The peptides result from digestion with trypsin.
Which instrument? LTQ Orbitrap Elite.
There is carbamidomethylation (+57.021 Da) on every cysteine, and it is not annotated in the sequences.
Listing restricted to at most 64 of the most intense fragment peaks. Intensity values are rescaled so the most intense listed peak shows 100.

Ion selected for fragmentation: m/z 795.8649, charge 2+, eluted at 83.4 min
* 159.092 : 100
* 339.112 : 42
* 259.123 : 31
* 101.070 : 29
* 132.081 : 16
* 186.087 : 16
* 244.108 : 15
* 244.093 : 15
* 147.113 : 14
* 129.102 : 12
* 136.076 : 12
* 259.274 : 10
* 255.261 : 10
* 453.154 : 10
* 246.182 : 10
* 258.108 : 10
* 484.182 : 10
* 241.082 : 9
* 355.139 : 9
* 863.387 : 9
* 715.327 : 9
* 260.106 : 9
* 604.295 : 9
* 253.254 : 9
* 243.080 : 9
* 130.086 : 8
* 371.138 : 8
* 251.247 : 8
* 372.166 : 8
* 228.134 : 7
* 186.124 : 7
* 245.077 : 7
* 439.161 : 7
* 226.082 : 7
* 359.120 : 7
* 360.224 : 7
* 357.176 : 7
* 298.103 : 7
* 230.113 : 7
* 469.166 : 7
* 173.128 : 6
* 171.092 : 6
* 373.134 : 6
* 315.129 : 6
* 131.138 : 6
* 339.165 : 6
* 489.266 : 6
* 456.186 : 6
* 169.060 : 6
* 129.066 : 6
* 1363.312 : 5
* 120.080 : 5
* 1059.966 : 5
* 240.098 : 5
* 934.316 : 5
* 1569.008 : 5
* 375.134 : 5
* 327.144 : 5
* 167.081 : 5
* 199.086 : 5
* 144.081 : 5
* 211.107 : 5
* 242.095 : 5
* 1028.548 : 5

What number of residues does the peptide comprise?
Peptide length = 13 residues.

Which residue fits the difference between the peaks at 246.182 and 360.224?
Gap: 114.042 | Match: asparagine (N) | Residue mass: 114.043

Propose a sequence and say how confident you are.
1. WGQEVQMQDENVK 99%

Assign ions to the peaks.
y1 147.113; y2 246.182; y3 360.224; y4 489.266; y5 604.295; y7 863.387; b2 244.108; b3 372.166; y1-H2O 129.102; y1-NH3 130.086; y6-NH3 715.327; b3-NH3 355.139; b4-NH3 484.182; int. GQE 315.129; int. QEV-H2O 339.165; int. QEV 357.176; int. DEN 359.120; int. QDE 373.134; int. MQD 375.134; Imm-Q 101.070; Imm-W 159.092